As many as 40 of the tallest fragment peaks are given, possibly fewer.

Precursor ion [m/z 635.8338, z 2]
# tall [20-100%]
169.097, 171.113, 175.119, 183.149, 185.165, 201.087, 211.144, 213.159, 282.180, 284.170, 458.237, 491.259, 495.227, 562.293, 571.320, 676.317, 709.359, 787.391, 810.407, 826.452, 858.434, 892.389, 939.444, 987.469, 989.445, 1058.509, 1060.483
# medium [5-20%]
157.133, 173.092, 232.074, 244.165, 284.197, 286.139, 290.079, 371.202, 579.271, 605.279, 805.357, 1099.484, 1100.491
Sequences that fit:
- VLAEASEISSHK	99%
Modifications: none
Theoretical neutral mass: 1269.6565 Da
Error: -2.7 ppm
Matched intensity: 35%
From protein: Replicative DNA helicase (dnaB, Q5LQ41)
Protein positions: 278-289
Species: Ruegeria pomeroyi
Peaks accounted for:
a2	185.165
b2	213.159
y2	284.170
b3	284.197
y3	371.202
y4	458.237
b6	571.320
y7	787.391
y8	858.434
y9	987.469
y10	1058.509
Looks chimeric with: VAC[+57.0215]ETFATTNR (2+, m/z 635.30): b2 171.113, y1 175.119, y4 491.259, y5 562.293, y6 709.359, y7 810.407, y8 939.444, y9 1099.484

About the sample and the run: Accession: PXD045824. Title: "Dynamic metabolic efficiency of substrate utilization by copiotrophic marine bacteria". Species in the dataset: Alteromonas macleodii and Ruegeria pomeroyi DSS-3. Experimental condition: strain: DSS-3; material: cells; medium: acetate. For digestion, trypsin was used. Source instrument: Orbitrap Fusion.